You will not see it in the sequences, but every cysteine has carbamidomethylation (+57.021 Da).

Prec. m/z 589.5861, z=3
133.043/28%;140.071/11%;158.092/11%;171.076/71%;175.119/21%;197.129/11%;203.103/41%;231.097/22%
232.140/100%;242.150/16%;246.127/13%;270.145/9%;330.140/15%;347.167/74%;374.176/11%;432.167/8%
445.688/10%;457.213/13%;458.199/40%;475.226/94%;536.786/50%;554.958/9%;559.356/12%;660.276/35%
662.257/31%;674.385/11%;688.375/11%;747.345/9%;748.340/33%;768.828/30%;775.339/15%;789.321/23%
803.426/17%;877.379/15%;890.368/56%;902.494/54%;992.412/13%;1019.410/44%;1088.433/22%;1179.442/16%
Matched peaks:
ion	m/z
y1 +R	175.119
y2 +G	232.140
y3 +N(+0.98)	347.167
y4 +Q	475.226
y6 +CL	748.340
y7 +E	877.379
y8 +D	992.412
y12²⁺	768.828
b2 +TE	231.097
b5 +CRD	662.257
b6 +I	775.339
b7 +D	890.368
b7²⁺	445.688
b8 +E	1019.410
b9 +C	1179.442
y1-NH3	158.092
y3-NH3	330.140
y4-H2O	457.213
y4-NH3	458.199
a2	203.103
a6	747.345
int LQ	242.150
int CRD	432.167
immonium C(cam)	133.043
Proposed peptide: TECRDIDECLQN(+0.98)GR 99%
Modified residues: deamidation on N12
Monoisotopic mass: 1765.7359 Da
Precursor mass error: +0.3 ppm
Intensity explained: 67%
Cleavages seen: 10 of 13
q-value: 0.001

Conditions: This sample is of Sus scrofa domesticus origin. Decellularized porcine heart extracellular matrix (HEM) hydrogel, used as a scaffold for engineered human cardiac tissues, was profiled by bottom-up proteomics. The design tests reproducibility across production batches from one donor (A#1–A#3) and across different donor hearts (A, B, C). The protease used was trypsin. Spectra were recorded on Q Exactive HF using HCD fragmentation.